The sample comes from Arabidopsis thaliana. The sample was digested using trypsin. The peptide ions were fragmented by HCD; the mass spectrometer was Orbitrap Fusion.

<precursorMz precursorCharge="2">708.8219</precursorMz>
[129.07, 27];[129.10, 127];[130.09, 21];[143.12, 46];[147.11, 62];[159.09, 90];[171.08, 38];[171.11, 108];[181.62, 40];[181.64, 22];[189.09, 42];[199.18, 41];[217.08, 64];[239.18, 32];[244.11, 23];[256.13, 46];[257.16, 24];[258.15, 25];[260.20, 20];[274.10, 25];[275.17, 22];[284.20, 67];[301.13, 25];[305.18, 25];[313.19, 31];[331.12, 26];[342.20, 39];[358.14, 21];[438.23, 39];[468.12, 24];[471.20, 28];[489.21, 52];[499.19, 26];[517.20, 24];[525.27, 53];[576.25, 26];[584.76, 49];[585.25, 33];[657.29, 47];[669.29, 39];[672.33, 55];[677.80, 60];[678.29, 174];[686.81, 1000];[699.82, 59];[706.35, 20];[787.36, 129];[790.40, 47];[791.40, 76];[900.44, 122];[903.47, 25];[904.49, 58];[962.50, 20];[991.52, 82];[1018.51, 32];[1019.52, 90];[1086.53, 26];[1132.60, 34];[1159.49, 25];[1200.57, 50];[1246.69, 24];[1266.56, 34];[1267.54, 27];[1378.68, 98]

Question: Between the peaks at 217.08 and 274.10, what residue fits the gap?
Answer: The spacing comes out at 57.02. That corresponds to glycine (G), residue mass 57.02.

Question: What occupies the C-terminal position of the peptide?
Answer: Lysine, written K.

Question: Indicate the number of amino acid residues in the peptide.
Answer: It contains 12 residues.

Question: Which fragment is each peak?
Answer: [(147.11, "y1 +K"), (275.17, "y2 +Q"), (438.23, "y3 +Y"), (525.27, "y4 +S"), (672.33, "y5 +F"), (787.36, "y6 +D"), (900.44, "y7 +I"), (1086.53, "y8 +W"), (1200.57, "y10 +GG"), (217.08, "b2 +TD"), (274.10, "b3 +G"), (331.12, "b4 +G"), (517.20, "b5 +W"), (129.10, "y1-H2O"), (130.09, "y1-NH3"), (257.16, "y2-H2O"), (258.15, "y2-NH3"), (499.19, "b5-H2O"), (189.09, "a2"), (489.21, "a5"), (699.82, "prec-H2O++"), (301.13, "GGW internal"), (159.09, "immonium W")]

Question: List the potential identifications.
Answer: TDGGWIDFSYQK
Conf.: high, 99%
Likely co-fragmented peptide: VALLDLGNNSISAK/2 at m/z 707.90, with b2 171.11, b3 284.20, y3 305.18, y8 790.40, y10 1018.51